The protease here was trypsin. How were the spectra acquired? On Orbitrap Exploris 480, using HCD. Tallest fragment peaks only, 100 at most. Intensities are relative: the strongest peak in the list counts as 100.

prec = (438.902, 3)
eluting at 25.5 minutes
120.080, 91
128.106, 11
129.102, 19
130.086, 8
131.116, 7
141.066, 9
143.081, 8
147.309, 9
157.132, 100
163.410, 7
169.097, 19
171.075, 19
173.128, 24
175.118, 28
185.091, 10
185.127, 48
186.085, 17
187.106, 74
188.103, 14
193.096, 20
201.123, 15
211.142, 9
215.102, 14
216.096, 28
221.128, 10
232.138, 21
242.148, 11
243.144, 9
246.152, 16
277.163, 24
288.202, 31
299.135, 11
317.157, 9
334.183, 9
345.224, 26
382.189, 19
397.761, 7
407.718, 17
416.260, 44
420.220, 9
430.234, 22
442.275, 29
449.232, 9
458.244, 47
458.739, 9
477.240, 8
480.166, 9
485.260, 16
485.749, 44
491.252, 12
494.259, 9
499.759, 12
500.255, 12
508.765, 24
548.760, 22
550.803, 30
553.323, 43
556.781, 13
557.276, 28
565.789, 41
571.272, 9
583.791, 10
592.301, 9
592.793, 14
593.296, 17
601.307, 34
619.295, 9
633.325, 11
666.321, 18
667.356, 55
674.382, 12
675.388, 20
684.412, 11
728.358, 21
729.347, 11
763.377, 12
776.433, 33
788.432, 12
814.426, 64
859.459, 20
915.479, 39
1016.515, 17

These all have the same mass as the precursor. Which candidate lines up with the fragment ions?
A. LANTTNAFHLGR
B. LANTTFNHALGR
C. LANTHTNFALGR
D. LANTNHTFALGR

B
Matching b and y ions: 13 for A, 18 for B, 12 for C and 12 for D.

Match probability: 0.99
Interpreted peaks:
120.080  imm. F
157.132  a2
175.118  y1
185.127  b2
186.085  int(AN)
188.103  int(NT-CO)
216.096  int(NT)
232.138  y2
242.148  int(ALG)
277.163  y5++
334.183  y6++
345.224  y3
407.718  y7++
416.260  y4
449.232  y8-H2O++
458.244  y8++
485.749  b9++
499.759  y9-H2O++
500.255  y9-NH3++
508.765  y9++
553.323  y5
556.781  y10-H2O++
557.276  y10-NH3++
565.789  y10++
592.301  y11-H2O++
592.793  y11-NH3++
593.296  y11-NH3++ M+1
601.307  y11++
667.356  y6
814.426  y7
915.479  y8
1016.515  y9